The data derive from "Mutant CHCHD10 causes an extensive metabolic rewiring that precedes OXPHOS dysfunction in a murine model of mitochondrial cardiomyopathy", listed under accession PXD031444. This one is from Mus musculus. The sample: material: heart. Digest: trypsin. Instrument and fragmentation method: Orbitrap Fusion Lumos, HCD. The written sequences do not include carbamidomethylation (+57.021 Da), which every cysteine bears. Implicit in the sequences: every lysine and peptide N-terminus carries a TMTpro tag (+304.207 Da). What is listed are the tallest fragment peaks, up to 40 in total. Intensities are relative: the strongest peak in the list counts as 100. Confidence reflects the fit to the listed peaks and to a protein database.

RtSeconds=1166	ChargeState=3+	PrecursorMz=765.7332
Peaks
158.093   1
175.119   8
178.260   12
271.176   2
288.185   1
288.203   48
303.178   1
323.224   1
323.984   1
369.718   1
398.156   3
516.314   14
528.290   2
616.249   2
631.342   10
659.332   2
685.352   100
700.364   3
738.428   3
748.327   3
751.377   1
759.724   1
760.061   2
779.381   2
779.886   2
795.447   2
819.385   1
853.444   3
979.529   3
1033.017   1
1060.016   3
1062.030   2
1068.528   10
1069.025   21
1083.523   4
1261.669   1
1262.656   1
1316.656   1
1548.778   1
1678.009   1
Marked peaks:
- 158.093: y1-NH3
- 175.119: y1
- 303.178: y3
- 369.718: y8^2+
- 528.290: y6
- 631.342: y15^2+
- 738.428: y8
- 759.724: prec-H2O^3+
- 760.061: prec-NH3^3+
- 779.381: b14^2+
- 779.886: b14^2+ iso1
- 795.447: y9
- 979.529: y11
- 1261.669: y15
- 1316.656: b11
- 1548.778: y18
Possible sequences: {"NGDRGETGPAGP(ox)AGPIGPAGAR": "40%"}